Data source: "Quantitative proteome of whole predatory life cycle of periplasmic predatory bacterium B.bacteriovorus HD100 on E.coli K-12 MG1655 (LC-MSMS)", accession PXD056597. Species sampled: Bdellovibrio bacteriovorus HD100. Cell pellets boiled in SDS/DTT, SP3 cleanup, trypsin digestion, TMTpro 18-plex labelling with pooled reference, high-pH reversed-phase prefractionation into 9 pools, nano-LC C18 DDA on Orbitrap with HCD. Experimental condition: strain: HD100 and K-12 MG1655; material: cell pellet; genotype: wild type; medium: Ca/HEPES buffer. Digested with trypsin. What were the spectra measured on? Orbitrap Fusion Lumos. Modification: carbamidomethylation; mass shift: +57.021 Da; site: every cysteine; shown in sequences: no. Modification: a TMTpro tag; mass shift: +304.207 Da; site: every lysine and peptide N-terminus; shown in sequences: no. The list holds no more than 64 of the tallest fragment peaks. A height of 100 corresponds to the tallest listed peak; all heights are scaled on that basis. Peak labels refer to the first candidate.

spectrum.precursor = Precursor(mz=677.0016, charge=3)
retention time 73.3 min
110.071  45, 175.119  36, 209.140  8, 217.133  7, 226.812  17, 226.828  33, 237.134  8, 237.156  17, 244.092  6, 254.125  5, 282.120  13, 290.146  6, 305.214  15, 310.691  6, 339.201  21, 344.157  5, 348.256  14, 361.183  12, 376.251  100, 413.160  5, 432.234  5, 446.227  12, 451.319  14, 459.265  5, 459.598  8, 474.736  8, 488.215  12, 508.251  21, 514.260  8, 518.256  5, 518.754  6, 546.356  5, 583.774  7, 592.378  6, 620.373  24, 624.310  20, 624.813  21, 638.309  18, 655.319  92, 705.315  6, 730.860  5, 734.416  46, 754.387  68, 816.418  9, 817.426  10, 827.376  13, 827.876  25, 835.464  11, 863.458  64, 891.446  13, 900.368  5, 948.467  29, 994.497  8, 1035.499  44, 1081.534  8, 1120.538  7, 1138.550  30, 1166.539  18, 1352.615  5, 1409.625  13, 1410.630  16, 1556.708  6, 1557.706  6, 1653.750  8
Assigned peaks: 175.119 = y1 +R | 290.146 = y2 +D | 361.183 = y3 +A | 508.251 = y4 +F | 655.319 = y5 +F | 754.387 = y6 +V | 891.446 = y7 +H | 446.227 = y7^2+ | 948.467 = y8 +G | 474.736 = y8^2+ | 1035.499 = y9 +S | 518.256 = y9^2+ | 1166.539 = y10 +M | 583.774 = y10^2+ | 1352.615 = y12 +GE | 1409.625 = y13 +G | 705.315 = y13^2+ | 1653.750 = y15 +PF | 827.376 = y15^2+ | 376.251 = b1 +A | 620.373 = b3 +PF | 734.416 = b5 +GG | 863.458 = b6 +E | 994.497 = b7 +M | 1081.534 = b8 +S | 1138.550 = b9 +G | 638.309 = b10^2+ +H | 344.157 = y3-NH3 | 1120.538 = b9-H2O | 348.256 = a1 | 592.378 = a3 | 835.464 = a6 | 209.140 = int HV-CO | 237.134 = int HV | 244.092 = int GGE | 282.120 = int SGH | 413.160 = int MSGH | 488.215 = int PFGGE | 110.071 = immonium H | 305.214 = whole tag | 518.754 = y9^2+ isotope | 827.876 = y15^2+ isotope | 1410.630 = y13 isotope
Likeliest peptide: APFGGEMSGHVFFADR
Estimated probability: 99%
Theoretical neutral mass: 2027.9848 Da
Matched intensity: 80%
Bond coverage: 14 of 15
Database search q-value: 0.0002